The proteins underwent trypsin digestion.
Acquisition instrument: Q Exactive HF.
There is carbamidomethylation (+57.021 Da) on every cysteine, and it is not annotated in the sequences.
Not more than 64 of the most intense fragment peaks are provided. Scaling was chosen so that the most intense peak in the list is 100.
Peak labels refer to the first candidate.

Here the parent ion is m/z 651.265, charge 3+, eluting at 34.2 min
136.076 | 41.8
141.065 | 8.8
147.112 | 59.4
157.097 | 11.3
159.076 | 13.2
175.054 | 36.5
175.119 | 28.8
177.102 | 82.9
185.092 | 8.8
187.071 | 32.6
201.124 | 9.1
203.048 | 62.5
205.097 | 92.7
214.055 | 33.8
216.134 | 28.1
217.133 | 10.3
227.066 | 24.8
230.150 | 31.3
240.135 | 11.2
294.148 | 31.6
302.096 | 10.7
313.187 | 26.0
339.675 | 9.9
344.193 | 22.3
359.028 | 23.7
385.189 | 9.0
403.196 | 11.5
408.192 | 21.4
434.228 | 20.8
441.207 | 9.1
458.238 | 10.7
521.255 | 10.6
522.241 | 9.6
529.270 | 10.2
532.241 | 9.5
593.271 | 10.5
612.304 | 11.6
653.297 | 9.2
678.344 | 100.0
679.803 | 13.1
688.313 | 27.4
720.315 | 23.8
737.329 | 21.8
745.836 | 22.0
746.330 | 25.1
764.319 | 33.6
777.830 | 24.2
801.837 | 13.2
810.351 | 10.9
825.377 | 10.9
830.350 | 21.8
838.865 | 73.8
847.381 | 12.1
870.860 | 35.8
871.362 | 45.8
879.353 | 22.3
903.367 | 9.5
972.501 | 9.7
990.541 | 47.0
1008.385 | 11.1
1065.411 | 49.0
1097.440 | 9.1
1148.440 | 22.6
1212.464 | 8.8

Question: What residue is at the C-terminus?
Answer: Lysine, symbol K.

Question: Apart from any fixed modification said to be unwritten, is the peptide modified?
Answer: Yes, oxidation on M11 and oxidation on M15.

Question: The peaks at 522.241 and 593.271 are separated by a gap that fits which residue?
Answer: The gap comes to 71.030. The residue that fits is alanine (A), residue mass 71.037.

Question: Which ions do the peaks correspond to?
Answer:
- 136.076: imm Y
- 147.112: y1
- 177.102: a2
- 205.097: b2
- 230.150: y2-CH4SO
- 294.148: y2
- 302.096: int. GED
- 344.193: y3-CH4SO
- 408.192: y3
- 458.238: y4-CH4SO
- 522.241: y4
- 529.270: y5-CH4SO
- 593.271: y5
- 1097.440: b9
- 1212.464: b10

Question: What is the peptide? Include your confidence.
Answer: FGEDAERYEDM[Oxidation]ANNM[Oxidation]K (0.99)

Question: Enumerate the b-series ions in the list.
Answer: b2, b9 and b10.

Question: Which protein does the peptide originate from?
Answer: 14-3-3 domain-containing protein (DPMN_086258, A0A9D3YH81), residues 13 to 28.

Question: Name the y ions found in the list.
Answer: y1, y2, y3, y4 and y5.

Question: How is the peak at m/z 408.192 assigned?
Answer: m/z 408.192 is y3: the last 3 residues (NMK), charge 1+.